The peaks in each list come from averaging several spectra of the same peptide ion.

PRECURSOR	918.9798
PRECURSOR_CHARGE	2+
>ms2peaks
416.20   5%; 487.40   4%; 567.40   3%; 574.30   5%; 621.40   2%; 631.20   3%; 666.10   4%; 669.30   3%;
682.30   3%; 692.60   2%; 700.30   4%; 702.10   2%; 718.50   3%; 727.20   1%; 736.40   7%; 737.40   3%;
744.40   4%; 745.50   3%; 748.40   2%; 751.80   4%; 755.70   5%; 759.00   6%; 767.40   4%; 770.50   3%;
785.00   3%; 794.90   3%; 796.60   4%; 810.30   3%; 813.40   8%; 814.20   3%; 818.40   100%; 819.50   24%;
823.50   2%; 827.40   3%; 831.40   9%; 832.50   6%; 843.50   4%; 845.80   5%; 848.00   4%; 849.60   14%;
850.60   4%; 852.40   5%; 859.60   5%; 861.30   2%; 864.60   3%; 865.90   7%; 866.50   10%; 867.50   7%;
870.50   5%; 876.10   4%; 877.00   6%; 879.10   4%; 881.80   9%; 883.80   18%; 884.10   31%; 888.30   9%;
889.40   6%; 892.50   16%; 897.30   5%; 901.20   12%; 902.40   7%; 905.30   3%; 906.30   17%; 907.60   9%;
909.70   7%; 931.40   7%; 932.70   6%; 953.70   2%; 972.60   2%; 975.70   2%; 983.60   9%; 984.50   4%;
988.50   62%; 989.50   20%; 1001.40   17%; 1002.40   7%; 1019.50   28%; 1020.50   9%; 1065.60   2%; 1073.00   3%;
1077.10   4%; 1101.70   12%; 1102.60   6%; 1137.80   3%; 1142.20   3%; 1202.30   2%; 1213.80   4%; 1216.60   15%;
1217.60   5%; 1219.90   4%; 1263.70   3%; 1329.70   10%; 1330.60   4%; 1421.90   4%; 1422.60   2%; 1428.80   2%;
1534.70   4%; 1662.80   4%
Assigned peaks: 416.20 [y3 +LQR], 487.40 [y4 +A], 574.30 [y5 +S], 818.40 [y7 +PM(ox)], 931.40 [y8 +L], 988.50 [y9 +G], 1101.70 [y10 +I], 1216.60 [y11 +D], 1329.70 [y12 +L], 1428.80 [y13 +V], 621.40 [b6], 736.40 [b7 +D], 849.60 [b8 +I], 906.30 [b9 +G], 1019.50 [b10 +L], 1263.70 [b12 +PM(ox)], 1534.70 [b15 +SAL], 866.50 [y16-H2O++], 831.40 [b8-H2O], 888.30 [b9-H2O], 1001.40 [b10-H2O], 737.40 [b7 M+1], 819.50 [y7 M+1], 850.60 [b8 M+1], 889.40 [b9-H2O M+1], 989.50 [y9 M+1], 1002.40 [b10-H2O M+1], 1020.50 [b10 M+1], 1102.60 [y10 M+1], 1217.60 [y11 M+1], 1330.60 [y12 M+1]
Peptide call: SSFSVLDIGLPM(ox)SALQR
Est. probability: 0.99
Modifications: oxidation on M12
Theoretical neutral mass: 1835.9451 Da
Backbone bonds with an ion: 11 of 16

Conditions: In terms of species, the sample is from Schizosaccharomyces pombe. Fragmentation method: CID. Fragment tolerance: 0.5 m/z.